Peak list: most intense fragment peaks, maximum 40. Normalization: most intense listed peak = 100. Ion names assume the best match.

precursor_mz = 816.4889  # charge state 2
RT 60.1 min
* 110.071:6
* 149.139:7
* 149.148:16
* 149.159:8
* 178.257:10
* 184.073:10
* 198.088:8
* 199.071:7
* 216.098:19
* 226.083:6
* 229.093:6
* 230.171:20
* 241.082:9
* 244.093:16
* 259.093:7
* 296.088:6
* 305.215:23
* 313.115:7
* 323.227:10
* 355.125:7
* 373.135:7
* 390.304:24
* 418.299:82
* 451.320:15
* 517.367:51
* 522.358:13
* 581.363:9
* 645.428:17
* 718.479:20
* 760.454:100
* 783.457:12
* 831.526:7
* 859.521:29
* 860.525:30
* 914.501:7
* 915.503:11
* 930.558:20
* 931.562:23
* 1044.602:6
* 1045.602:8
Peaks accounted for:
ion	m/z
b1	418.299
a1	390.304
cleaved tag	305.215
y4	718.479
y1	451.320
y2	522.358
b4	783.457
b2	581.363
b5	914.501
Proposed peptide: (tmtpro)-LYTTMPVAK(tmtpro)
Est. probability: 99%
Next best: none found
Mods: a TMTpro tag on the N-terminus and a TMTpro tag on K9 | Molecular formula: C63[13C]14H128N12[15N]4O19S | Calculated monoisotopic mass: 1630.9613 Da | Error: +1.2 ppm | Share of listed intensity explained: 29% | Cleavages seen: 6 of 8 | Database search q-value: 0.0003 | Observed mass: 1630.963 Da

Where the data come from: Sample source (organism): Mus musculus. Sample conditions: material: heart. Cleavage enzyme: trypsin. MS2 spectra: HCD, acquired on Orbitrap Fusion Lumos.